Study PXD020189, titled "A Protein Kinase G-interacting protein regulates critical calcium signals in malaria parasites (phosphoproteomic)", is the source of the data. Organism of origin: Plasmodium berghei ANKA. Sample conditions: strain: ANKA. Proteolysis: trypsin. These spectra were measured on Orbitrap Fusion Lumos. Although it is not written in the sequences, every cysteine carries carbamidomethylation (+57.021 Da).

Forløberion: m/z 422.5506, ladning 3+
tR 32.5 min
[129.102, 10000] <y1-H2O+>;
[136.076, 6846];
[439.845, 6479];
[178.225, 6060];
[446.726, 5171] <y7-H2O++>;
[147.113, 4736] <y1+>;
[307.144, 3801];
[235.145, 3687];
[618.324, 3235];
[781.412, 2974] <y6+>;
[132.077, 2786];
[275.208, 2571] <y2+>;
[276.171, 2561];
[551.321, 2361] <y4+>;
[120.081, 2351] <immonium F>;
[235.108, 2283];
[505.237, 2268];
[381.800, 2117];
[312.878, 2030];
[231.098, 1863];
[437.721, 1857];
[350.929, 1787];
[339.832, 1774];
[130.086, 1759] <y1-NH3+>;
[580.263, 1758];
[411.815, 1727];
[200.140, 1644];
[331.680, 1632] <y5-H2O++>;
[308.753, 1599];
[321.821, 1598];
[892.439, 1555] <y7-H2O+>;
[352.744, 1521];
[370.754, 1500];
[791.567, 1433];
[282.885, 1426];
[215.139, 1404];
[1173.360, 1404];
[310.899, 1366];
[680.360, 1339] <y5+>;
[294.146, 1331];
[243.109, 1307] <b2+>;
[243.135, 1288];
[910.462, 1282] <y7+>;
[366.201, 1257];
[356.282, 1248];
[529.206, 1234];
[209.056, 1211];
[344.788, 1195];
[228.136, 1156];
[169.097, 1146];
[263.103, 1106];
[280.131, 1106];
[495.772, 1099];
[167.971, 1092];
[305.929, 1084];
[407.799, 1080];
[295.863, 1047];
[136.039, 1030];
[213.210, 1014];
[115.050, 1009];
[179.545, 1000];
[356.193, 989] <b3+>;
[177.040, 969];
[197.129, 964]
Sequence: NQLETEEFKK, 99%
PTMs: none; Calculated monoisotopic mass: 1264.6299 Da; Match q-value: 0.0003; Source protein: Nuclear formin-like protein MISFIT (PBANKA_1038200, A0A509ANE6); Residues: 1292-1301; Species: Plasmodium berghei; Residues the ladder does not order: N1-Q2, E7-F8